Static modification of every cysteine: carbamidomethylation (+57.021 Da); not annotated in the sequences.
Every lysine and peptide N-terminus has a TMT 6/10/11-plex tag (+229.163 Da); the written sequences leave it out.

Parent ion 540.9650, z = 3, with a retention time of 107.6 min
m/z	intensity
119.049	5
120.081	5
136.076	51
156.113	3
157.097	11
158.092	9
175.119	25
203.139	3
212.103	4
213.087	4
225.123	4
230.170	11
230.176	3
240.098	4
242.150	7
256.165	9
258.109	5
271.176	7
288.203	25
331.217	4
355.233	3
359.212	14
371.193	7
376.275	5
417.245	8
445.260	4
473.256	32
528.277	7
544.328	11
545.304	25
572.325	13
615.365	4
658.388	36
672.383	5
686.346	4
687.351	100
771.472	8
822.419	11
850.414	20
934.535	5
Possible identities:
1. ENVDYIIQELR | 99%
PTMs: only the fixed ones; Formula: C69[13C]4H118N17[15N]O23; Calculated mass: 1619.8722 Da; Error: +0.6 ppm; Matched intensity: 87%; Protein: Vacuolar protein sorting-associated protein 45 (VPS45, Q9NRW7); Neutral mass: 1619.873 Da; Stretches of unproven order: none
Peaks accounted for:
ion	m/z
b(4)	687.351
Y immonium	136.076
y(5)	658.388
b(2)	473.256
y(2)	288.203
y(1)	175.119
y(4)	545.304
b(5)	850.414
b(1)	359.212
b(3)	572.325
a(5)	822.419
cleaved tag	230.170
a(3)	544.328
y(1)-17	158.092
y(6)	771.472
y(3)	417.245
y(2)-17	271.176
IQ internal	242.150
IQE internal	371.193
y(4)-17	528.277
QE internal	258.109
y(7)	934.535
a(2)	445.260
a(1)	331.217
QE-18 internal	240.098
IIQ internal	355.233

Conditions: Origin (species): Homo sapiens. The digest was prepared with trypsin. Acquisition details: instrument Q Exactive HF, fragmentation HCD.